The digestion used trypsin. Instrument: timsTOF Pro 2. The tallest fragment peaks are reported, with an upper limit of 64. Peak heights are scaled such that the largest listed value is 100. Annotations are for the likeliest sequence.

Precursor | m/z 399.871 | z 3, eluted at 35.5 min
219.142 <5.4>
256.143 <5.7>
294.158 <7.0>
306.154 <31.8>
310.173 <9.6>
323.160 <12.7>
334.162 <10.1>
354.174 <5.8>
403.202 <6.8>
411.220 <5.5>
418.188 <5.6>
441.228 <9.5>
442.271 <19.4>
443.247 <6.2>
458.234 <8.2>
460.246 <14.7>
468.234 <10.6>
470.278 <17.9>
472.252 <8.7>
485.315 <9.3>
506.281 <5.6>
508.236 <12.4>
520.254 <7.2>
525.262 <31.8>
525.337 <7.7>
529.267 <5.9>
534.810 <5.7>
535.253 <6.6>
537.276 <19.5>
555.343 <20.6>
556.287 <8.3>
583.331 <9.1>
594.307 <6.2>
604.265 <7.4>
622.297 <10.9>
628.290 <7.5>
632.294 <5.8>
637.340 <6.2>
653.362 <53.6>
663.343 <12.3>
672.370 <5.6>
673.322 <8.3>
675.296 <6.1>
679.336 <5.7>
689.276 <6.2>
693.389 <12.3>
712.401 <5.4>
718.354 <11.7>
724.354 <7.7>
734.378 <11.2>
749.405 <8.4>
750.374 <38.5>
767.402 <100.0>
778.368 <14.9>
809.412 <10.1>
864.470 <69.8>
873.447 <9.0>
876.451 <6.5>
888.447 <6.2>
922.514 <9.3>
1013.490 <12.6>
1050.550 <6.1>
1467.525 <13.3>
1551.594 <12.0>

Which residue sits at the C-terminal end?
The residue is lysine (K).

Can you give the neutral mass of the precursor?
1196.591 Da, the result of (m/z minus 1.00728) times 3.

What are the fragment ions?
310.17 [y2 +YK], 411.22 [y3 +T], 525.26 [y4 +N], 653.36 [y5 +K], 767.40 [y6 +N], 864.47 [y7 +P], 1050.55 [y8 +W], 888.45 [b7], 508.24 [y4-NH3], 749.41 [y6-H2O], 750.37 [y6-NH3], 306.15 [a2], 458.23 [int(NKNT)], 718.35 [int(PNKNTY)]

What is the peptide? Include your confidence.
- FWPNKNTYK 99%

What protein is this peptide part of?
Serpin B3 (SERPINB3, P29508), residues 200 to 208; it is shared, with other genes numbering 1.

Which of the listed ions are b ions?
b7.

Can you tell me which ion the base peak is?
The annotation at m/z 767.402 is y6, which stands for the last 6 residues (NKNTYK), charge 1+.